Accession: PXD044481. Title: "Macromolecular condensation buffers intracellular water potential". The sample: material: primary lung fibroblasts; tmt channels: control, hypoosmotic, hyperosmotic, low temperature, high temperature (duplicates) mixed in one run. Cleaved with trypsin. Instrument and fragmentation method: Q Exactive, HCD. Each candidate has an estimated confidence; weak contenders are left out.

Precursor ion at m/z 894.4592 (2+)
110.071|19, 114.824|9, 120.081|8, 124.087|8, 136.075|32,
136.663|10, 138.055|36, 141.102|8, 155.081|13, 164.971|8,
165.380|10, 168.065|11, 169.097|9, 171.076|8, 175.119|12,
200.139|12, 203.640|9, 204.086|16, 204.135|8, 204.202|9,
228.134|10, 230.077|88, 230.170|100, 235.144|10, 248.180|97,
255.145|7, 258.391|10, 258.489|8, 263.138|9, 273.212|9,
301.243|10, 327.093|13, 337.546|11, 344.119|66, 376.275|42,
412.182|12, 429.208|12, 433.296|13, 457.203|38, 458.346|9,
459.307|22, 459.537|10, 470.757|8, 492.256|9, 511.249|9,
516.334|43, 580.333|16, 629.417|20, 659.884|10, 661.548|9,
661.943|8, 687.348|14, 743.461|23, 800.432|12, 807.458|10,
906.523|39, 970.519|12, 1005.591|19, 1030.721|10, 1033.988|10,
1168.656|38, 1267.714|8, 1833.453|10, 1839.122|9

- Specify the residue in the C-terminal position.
  Lysine, written K.

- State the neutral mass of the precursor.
  Taking the proton mass 1.00728 off the m/z and then multiplying by 2 gives 1786.904 Da.

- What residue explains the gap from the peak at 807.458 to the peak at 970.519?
  Delta = 163.061; match: tyrosine (Y) (residue mass 163.063).

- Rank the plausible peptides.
  - NDNLVYVYNLGM(ox)K(tmt) 98%

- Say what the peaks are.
  Imm-Y at 136.075, b2 at 230.077, whole tag at 230.170, b3-NH3 at 327.093, b3 at 344.119, y1 at 376.275, a4 at 429.208, b4 at 457.203, y3-CH4SO at 516.334, y3 at 580.333, y4-CH4SO at 629.417, y5-CH4SO at 743.461, y5 at 807.458, y6-CH4SO at 906.523, y6 at 970.519, y7-CH4SO at 1005.591, y8-CH4SO at 1168.656

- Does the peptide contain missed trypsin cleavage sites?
  There are none.

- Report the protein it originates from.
  Laminin subunit alpha-4 (Lama4, P97927), residues 896 to 908.